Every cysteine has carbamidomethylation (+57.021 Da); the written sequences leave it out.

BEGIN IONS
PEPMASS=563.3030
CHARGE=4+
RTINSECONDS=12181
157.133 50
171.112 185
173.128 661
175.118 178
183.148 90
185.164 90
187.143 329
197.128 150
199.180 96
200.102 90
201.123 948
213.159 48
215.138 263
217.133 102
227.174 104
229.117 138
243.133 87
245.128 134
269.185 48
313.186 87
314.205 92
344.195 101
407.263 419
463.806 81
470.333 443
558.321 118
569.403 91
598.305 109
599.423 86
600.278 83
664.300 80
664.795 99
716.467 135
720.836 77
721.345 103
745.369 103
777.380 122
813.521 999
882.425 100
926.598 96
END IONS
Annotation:
- 175.118: y1
- 598.305: y5
- 200.102: y5(3+)
- 745.369: y6
- 882.425: y7
- 664.300: y11(2+)
- 720.836: y12(2+)
- 777.380: y13(2+)
- 171.112: b2
Rank 1: AVITLAQLLECGVHFGHQTR
Posterior probability: 90%
Alternatives: none
PTMs: only the fixed ones
Theoretical neutral mass: 2249.1739 Da
Precursor mass error: +4.0 ppm
Bonds covered: 8 of 19
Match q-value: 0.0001
Observed mass: 2249.183 Da

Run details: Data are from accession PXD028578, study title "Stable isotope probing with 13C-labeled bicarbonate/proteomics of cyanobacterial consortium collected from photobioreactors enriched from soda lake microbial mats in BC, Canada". Experimental condition: organism: cyanobacterial consortium (Candidatus Phormidium alkaliphilum with heterotrophic bacteria); material: cell pellet; treatment: 13C-bicarbonate (2% 13C); setting: stirred photobioreactor, 16:8 h light:dark. The proteins had been digested by trypsin. The spectra come from Q Exactive, and fragmentation was by HCD.